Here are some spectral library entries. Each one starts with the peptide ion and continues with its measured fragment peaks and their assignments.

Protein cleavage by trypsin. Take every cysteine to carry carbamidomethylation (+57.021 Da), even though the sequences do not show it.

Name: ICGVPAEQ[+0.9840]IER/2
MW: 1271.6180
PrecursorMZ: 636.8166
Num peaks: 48
110.0715 1
129.1021 2
131.1178 8
136.0757 2
147.1127 2
157.1333 2
169.0968 1 internal PA
169.1334 1 internal VP-CO
175.1188 6 y1
180.1017 6
183.1130 1
197.1286 1 internal VP
214.4212 4
214.4328 2
218.0590 5 internal CG
230.0772 2
240.1339 14
246.1271 4 a2
257.0950 3
274.1216 19 b2
289.1323 6
317.1275 12 internal CGV
331.1428 34 b3
343.1608 2
347.1667 2
402.2163 15 a4
412.2550 2
417.2453 2 y3
422.2134 5 y7++
427.1822 2 internal PAEQ[+0.9840]
430.2111 3 b4
519.2147 3
540.2651 2 internal PAEQ[+0.9840]I
546.2863 3 y4
634.2434 2
675.3298 2 y5
746.3666 2 y6
747.3178 3
815.3798 2
818.3619 9
826.3915 3 y7-NH3
843.4189 100 y7
931.4499 2
942.4869 3 y8
988.4689 3
999.5093 29 y9
1011.5021 4
1159.5393 4 y10
Conf.: very high